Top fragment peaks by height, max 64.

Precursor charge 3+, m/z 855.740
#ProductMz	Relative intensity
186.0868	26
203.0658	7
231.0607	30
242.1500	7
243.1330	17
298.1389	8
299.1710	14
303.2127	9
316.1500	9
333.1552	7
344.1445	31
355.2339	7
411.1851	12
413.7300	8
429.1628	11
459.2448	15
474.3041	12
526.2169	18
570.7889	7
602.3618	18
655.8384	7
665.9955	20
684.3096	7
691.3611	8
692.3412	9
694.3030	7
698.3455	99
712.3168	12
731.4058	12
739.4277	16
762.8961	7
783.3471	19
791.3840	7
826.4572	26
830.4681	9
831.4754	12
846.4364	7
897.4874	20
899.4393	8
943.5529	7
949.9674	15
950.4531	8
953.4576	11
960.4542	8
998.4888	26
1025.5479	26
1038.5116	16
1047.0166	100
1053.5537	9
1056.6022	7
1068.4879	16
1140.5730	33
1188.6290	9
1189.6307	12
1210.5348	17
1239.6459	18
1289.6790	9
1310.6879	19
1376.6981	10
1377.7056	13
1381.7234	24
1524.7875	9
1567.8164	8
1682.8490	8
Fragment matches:
m/z 474.3041: y4
m/z 602.3618: y5
m/z 739.4277: y6
m/z 826.4572: y7
m/z 413.7300: y7++
m/z 897.4874: y8
m/z 1025.5479: y9
m/z 1140.5730: y10
m/z 570.7889: y10++
m/z 1239.6459: y11
m/z 1310.6879: y12
m/z 655.8384: y12++
m/z 1381.7234: y13
m/z 691.3611: y13++
m/z 1567.8164: y15
m/z 1682.8490: y16
m/z 899.4393: y17++
m/z 949.9674: y18++
m/z 998.4888: y19++
m/z 1047.0166: y20++
m/z 231.0607: b2
m/z 344.1445: b3
m/z 1038.5116: y20-NH3++
m/z 203.0658: a2
m/z 316.1500: a3
m/z 242.1500: internal-VAA
m/z 243.1330: internal-LE
m/z 411.1851: internal-PPTD
m/z 429.1628: internal-PTDD
m/z 526.2169: internal-PPTDD
Matches:
  DDLEPPTDDSVAAVDQASHQSLVR | 0.99
Modified residues: none | Backbone bonds with an ion: 18 of 23 | Protein: Unconventional myosin-XVIIIa (MYO18A, Q92614) | Taxon: Homo sapiens | Order not fixed by the main ion series: S10-V11, S21-R24

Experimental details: The sample comes from Homo sapiens. Experimental condition: clinical group: rheumatoid arthritis; material: CD14+ monocytes; treatment: tocilizumab; time: 4 months; method: LC-MS/MS Q Exactive. The spectra were recorded with HCD fragmentation.